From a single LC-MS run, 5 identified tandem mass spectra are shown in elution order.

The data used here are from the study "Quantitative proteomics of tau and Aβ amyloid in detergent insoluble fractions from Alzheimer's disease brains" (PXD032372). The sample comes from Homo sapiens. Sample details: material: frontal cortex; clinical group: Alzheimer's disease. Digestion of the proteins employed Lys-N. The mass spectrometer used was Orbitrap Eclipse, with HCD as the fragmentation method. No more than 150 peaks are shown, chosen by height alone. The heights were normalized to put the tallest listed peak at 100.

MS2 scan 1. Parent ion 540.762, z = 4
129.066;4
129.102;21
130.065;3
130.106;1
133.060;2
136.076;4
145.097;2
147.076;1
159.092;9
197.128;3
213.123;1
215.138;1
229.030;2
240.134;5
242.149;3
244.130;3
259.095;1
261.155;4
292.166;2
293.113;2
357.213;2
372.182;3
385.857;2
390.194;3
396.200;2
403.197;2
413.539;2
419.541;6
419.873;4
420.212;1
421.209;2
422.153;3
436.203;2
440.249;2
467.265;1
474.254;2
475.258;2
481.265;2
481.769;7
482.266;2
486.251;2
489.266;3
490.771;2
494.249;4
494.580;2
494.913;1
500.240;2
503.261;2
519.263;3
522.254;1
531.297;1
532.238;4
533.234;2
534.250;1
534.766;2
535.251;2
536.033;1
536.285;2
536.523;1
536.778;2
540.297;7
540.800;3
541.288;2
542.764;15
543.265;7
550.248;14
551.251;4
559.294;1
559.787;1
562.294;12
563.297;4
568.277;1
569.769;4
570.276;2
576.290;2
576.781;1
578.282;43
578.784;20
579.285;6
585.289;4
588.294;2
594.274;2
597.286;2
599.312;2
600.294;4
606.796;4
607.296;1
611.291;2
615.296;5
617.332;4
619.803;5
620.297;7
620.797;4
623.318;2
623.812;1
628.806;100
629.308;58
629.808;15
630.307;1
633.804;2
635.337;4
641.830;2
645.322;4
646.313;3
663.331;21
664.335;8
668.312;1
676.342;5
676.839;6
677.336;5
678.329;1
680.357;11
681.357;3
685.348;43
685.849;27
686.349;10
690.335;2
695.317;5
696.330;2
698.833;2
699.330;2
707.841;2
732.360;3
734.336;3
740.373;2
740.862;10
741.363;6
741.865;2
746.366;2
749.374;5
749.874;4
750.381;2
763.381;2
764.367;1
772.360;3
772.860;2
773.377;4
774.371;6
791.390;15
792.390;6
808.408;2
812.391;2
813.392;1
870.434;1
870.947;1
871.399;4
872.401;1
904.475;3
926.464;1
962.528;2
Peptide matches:
1. KDLEEWNQRQSEQVEKN | probable
Mods: none
Cleavages seen: 13 of 16
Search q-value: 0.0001
Source protein: Clathrin light chain B (CLTB, P09497)
Species: Homo sapiens
Observed mass: 2159.019 Da
Peaks accounted for:
y1	133.060
y2	261.155
y3	390.194
y4	489.266
y5	617.332
y6	746.366
y9 2+	559.294
y10 2+	623.318
y12 2+	773.377
b2	244.130
b3	357.213
b4	486.251
b5	615.296
b9 2+	600.294
b11 2+	707.841
b12 2+	772.360
y3-H2O	372.182
y5-H2O	599.312
y12-H2O 2+	764.367
b5-H2O	597.286
b11-H2O 2+	698.833
b11-NH3 2+	699.330
immonium W	159.092
b12 2+ M+1	772.860
Likely also present: KYEELQITAGRHGDSVRNS (4+), giving b2 292.166, b3 421.209, y4 475.258, b4 550.248, y5 562.294, b5 663.331, b6 791.390, y8 871.399, b7 904.475

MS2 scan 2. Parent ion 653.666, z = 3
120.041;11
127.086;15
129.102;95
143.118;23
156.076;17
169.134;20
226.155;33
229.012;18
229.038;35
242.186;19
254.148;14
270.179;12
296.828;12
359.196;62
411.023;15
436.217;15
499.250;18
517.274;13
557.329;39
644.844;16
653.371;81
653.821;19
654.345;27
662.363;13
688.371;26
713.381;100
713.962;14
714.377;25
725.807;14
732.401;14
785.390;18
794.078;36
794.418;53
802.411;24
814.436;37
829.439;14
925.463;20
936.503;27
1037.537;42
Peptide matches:
1. KTEVVMNSQQTPVGTPKD | probable
Mods: none
Cleavages seen: 6 of 17
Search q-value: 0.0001
Source protein: Paralemmin-1 (PALM, O75781)
Species: Homo sapiens
Observed mass: 1957.976 Da
Peaks accounted for:
y7	713.381
y8	814.436
b3	359.196
b5	557.329
b6	688.371
b7	802.411
y5-H2O	499.250
y9-NH3	925.463
b7-NH3	785.390
b8-H2O 2+	436.217
internal PVG	254.148

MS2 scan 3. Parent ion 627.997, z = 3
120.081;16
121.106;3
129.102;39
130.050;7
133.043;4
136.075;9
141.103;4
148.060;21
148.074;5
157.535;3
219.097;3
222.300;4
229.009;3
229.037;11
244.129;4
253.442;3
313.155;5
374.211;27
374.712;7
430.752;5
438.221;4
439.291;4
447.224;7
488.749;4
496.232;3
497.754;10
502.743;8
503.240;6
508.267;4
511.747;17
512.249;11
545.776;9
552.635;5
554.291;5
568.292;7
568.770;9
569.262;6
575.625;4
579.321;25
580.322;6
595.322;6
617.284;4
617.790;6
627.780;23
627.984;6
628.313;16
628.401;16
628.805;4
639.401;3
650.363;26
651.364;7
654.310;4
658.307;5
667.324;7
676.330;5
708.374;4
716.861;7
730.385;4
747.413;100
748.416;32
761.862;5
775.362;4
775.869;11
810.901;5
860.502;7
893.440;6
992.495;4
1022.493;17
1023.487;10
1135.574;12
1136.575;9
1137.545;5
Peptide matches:
1. KLSHEGPGSELPAGALYR | probable
Mods: none
Cleavages seen: 6 of 17
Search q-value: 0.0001
Source protein: Dynactin subunit 1 (DCTN1, Q14203)
Species: Homo sapiens
Observed mass: 1880.969 Da
Peaks accounted for:
y5	579.321
y6	650.363
y7	747.413
y7 2+	374.211
y8	860.502
y8 2+	430.752
b5	595.322
b9	893.440
b9 2+	447.224
b10	1022.493
b10 2+	511.747
b11	1135.574
b11 2+	568.292
y7-NH3	730.385
b9-H2O 2+	438.221
b10-H2O 2+	502.743
immonium Y	136.075
y7 2+ M+1	374.712
b10-H2O 2+ M+1	503.240
b10 2+ M+1	512.249
y5 M+1	580.322
y6 M+1	651.364
y7 M+1	748.416
b10 M+1	1023.487
b11 M+1	1136.575

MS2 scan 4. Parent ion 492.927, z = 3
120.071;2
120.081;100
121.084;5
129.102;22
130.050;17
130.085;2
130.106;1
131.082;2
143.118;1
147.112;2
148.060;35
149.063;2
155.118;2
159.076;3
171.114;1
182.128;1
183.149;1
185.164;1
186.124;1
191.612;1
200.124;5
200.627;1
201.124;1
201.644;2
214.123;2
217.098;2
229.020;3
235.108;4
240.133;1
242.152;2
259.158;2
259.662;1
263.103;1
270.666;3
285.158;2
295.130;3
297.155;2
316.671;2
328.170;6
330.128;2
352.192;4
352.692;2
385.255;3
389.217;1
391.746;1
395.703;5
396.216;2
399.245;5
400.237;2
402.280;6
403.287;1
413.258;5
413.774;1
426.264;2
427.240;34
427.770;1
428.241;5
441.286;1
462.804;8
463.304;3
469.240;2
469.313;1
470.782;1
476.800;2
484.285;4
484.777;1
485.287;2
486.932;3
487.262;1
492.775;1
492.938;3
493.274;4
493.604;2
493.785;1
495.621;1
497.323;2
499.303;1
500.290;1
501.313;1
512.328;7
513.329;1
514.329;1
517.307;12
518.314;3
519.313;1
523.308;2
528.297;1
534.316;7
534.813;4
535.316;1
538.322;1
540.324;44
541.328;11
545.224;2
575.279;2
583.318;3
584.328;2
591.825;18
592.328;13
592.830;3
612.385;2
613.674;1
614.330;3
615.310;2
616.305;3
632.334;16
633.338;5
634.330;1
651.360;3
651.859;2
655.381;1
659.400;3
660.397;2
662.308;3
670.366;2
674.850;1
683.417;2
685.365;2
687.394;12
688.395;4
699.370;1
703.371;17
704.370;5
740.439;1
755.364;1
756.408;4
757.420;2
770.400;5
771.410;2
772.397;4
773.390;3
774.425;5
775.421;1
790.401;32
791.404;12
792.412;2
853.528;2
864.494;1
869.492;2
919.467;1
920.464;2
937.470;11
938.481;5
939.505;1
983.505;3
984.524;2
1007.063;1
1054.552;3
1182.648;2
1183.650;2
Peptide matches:
1. KANVAKAGLVDDFE | secure
Mods: none
Cleavages seen: 11 of 13
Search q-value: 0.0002
Source protein: ATP synthase peripheral stalk subunit d, mitochondrial (ATP5PD, O75947)
Species: Homo sapiens
Observed mass: 1475.759 Da
Peaks accounted for:
y1	148.060
y2	295.130
y13 2+	674.850
b4	413.258
b5	484.285
b6	612.385
b7	683.417
b8	740.439
b9	853.528
b10 2+	476.800
b11 2+	534.316
b12	1182.648
b12 2+	591.825
y1-H2O	130.050
b2-H2O	182.128
b3-NH3	297.155
b12-NH3 2+	583.318
a4	385.255
parent-H2O 3+	486.932
internal AGL	242.152
internal ANV	285.158
internal VDD	330.128
immonium F	120.081
immonium F M+1	121.084
y1 M+1	149.063
b5 M+1	485.287
parent-H2O 3+ M+1	487.262
b11 2+ M+1	534.813
b11 2+ M+2	535.316
b12 2+ M+1	592.328
b12 2+ M+2	592.830
b12 M+1	1183.650

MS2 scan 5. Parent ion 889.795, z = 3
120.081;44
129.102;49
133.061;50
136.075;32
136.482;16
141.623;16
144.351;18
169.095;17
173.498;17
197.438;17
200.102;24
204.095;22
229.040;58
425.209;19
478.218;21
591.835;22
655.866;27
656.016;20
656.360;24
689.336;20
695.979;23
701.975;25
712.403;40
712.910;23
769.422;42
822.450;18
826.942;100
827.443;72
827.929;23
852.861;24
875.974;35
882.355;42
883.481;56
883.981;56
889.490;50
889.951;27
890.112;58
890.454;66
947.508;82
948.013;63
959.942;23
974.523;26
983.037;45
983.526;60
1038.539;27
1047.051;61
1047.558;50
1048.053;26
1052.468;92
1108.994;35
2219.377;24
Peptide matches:
1. KAAVAQASRDLAQINDLQAQLEEAN | probable
Mods: none
Cleavages seen: 11 of 24
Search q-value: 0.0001
Source protein: Unconventional myosin-XVIIIa (MYO18A, Q92614)
Species: Homo sapiens
Observed mass: 2666.363 Da
Peaks accounted for:
y1	133.061
y2	204.095
b12 2+	591.835
b13 2+	655.866
b14 2+	712.403
b15 2+	769.422
b16 2+	826.942
b17 2+	883.481
b18 2+	947.508
b19 2+	983.037
b20 2+	1047.051
b19-NH3 2+	974.523
b20-NH3 2+	1038.539
internal AQ	200.102
b14 2+ M+1	712.910
b16 2+ M+1	827.443
b17 2+ M+1	883.981
b18 2+ M+1	948.013
b20 2+ M+1	1047.558
b20 2+ M+2	1048.053